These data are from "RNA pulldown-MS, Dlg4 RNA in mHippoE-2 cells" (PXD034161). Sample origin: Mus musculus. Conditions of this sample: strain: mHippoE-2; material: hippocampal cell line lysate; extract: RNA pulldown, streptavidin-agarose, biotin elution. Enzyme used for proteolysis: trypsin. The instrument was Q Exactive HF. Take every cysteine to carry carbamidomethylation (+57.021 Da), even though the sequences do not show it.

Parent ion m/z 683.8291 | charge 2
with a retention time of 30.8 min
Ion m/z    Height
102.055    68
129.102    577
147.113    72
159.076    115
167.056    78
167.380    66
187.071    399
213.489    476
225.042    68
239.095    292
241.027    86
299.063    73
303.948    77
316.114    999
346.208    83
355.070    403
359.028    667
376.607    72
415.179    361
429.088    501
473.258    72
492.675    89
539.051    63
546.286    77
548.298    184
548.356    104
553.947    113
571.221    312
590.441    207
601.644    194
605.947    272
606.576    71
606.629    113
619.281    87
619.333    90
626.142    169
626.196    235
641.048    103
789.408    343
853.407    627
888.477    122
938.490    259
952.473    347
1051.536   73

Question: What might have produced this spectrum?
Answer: DAEVVGM[Oxidation]TTTGAAK, almost certain

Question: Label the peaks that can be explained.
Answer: imm E = 102.06, y1-H2O = 129.10, y1 = 147.11, a2 = 159.08, b2 = 187.07, b3 = 316.11, y4 = 346.21, b4 = 415.18, y6 = 548.30, y9-CH4SO = 789.41, y9 = 853.41, y10-CH4SO = 888.48, y10 = 952.47, y11 = 1051.54

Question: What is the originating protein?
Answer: NFX1-type zinc finger-containing protein 1 (Znfx1, Q8R151), residues 970 to 983.

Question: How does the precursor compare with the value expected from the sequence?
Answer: The calculated value is m/z 683.8296, and the resulting error is -0.7 ppm.

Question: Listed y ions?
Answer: y1, y4, y6, y9, y10 and y11.

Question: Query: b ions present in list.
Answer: b2, b3 and b4.